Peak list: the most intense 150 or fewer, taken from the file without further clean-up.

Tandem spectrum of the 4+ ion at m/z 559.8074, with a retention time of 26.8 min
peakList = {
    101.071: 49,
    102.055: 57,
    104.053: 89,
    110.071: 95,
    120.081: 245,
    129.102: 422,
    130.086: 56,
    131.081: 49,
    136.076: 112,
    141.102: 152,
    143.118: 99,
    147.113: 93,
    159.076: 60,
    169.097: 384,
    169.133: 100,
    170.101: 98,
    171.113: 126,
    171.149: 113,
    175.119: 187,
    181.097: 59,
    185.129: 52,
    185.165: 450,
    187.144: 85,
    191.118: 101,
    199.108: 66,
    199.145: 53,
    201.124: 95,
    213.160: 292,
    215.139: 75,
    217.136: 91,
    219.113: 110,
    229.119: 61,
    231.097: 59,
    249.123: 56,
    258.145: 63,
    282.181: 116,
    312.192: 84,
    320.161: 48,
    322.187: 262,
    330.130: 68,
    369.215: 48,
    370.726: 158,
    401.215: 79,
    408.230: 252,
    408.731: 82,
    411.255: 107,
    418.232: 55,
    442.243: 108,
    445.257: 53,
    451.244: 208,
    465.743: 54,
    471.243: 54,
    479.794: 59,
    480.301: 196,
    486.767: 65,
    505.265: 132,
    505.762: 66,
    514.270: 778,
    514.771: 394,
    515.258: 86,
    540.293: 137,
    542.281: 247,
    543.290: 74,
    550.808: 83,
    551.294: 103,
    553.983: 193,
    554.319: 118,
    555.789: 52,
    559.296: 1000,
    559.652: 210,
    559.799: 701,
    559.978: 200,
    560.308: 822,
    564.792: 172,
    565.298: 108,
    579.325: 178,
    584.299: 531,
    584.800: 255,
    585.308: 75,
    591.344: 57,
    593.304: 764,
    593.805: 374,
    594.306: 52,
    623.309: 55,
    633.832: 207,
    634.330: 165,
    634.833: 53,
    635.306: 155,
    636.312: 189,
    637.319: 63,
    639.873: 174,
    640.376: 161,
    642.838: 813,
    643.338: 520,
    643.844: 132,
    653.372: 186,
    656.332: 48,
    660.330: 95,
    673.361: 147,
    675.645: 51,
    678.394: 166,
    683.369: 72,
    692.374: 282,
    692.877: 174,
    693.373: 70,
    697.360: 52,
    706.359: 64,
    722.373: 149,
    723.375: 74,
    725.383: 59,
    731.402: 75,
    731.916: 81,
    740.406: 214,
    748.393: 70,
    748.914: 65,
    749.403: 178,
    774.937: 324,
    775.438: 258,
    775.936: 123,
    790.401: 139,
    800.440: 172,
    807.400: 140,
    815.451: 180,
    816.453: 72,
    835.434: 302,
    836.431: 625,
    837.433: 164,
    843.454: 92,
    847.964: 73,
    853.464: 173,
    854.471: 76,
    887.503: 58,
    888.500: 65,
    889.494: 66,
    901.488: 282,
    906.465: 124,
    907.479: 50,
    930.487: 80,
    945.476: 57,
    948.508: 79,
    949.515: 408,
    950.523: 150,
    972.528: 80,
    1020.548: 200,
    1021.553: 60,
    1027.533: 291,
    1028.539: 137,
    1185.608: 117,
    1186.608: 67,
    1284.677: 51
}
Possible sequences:
#1 LVEEAPTLVVGTPDHVKEFR [0.99]
Chemical formula: C101H162N26O31 | Calculated mass: 2235.1899 Da | Mass error: +4.7 ppm | Cleavages seen: 15 of 19 | Source protein: Exopolysaccharide biosynthesis polyprenyl glycosylphosphotransferase (Amuc_0968, B2UQR5) | Position in protein: 136-155 | Protein's organism: Akkermansia muciniphila | Measured neutral mass: 2235.200 Da
Labelled peaks: y11++ = 642.838, y8++ = 514.270, y10++ = 593.304, y10-H2O++ = 584.299, y11++ isotope = 643.338, a2 = 185.165, y8++ isotope = 514.771, internal AP = 169.097, y10++ isotope = 593.805, b2 = 213.160, y8 = 1027.533, y12++ = 692.374, y2 = 322.187, y10-H2O++ isotope = 584.800, y6++ = 408.230, b5 = 542.281, F immonium = 120.081, y13-NH3++ = 740.406, y11-H2O++ = 633.832, y1 = 175.119, y6 = 815.451, y4 = 579.325, y12++ isotope = 692.877, b8 = 853.464, y9++ = 564.792, y5 = 678.394, y11-H2O++ isotope = 634.330, internal AP-CO = 141.102, b7-H2O = 722.373, y8 isotope = 1028.539, y8-H2O++ = 505.265, y11++ 2nd isotope = 643.844, internal PT-CO = 171.113, y10 = 1185.608, internal VV-CO = 171.149, y9++ isotope = 565.298, internal AP isotope = 170.101, internal VE-CO = 201.124, H immonium = 110.071, internal TL-CO = 187.144, internal PTL = 312.192, y6++ isotope = 408.731, y7 = 930.487, b8 isotope = 854.471, internal TL = 215.139, y10-H2O++ 2nd isotope = 585.308, b5 isotope = 543.290, b7-H2O isotope = 723.375, y15++ = 847.964, y12-H2O++ = 683.369, y6 isotope = 816.453, y12++ 2nd isotope = 693.373, internal EEA = 330.130, y10 isotope = 1186.608, y8-H2O++ isotope = 505.762, internal PT = 199.108, y13++ = 748.914, internal KE = 258.145, internal VE = 229.119, internal GT = 159.076, internal PT-H2O = 181.097, E immonium = 102.055, y7++ = 465.743, b4 = 471.243, internal VV = 199.145, y11-H2O++ 2nd isotope = 634.833, y9-H2O++ = 555.789, y10++ 2nd isotope = 594.306, y11 = 1284.677, internal GT-CO = 131.081

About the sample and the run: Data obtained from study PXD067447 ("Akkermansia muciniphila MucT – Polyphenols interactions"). The biological material was derived from Akkermansia muciniphila ATCC BAA-835. The protease here was trypsin. Mass spectrometer Orbitrap Exploris 480, fragmentation HCD.